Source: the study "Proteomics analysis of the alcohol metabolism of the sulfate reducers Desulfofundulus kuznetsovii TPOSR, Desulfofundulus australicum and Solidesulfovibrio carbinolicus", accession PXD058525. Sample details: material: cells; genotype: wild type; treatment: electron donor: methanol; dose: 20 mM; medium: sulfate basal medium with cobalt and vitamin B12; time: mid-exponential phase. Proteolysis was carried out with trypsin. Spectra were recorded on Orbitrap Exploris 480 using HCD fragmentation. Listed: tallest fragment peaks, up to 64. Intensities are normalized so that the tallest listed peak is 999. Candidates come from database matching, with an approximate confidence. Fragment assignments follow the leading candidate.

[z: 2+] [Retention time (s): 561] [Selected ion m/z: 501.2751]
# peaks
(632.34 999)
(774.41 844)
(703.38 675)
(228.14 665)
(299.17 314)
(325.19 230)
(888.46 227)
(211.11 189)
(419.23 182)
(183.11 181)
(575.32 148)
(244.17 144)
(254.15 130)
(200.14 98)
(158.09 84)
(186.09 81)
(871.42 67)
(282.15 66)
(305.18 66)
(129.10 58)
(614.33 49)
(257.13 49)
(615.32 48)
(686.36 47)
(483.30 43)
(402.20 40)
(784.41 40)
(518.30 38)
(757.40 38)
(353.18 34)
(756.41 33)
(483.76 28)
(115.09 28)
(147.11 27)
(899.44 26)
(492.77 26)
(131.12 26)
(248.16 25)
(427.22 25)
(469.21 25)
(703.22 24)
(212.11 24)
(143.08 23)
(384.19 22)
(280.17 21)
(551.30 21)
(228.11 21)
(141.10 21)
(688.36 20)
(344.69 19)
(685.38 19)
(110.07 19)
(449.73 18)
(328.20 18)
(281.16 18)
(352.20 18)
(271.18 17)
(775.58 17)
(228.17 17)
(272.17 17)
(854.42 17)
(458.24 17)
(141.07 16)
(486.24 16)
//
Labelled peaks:
  147.11 y1 +K
  248.16 y2 +T
  305.18 y3 +G
  419.23 y4 +N
  518.30 y5 +V
  575.32 y6 +G
  632.34 y7 +G
  703.38 y8 +A
  774.41 y9 +A
  888.46 y10 +N
  228.14 b2 +LN
  299.17 b3 +A
  129.10 y1-H2O
  402.20 y4-NH3
  614.33 y7-H2O
  756.41 y9-H2O
  211.11 b2-NH3
  281.16 b3-H2O
  282.15 b3-NH3
  352.20 b4-H2O
  353.18 b4-NH3
  200.14 a2
  271.18 a3
  115.09 internal AA-CO
  143.08 internal AA
  158.09 internal NA-CO
  186.09 internal NA
  257.13 internal NAA
Leading candidate: LNAAGGVNGTK (99%)
Mass error: +5.5 ppm
Cleavages seen: 10 of 10
Protein match: Branched-chain amino acid ABC transporter substrate-binding protein (C3Y92_17535, A0A4P6HNW2)
Order not fixed by the main ion series: none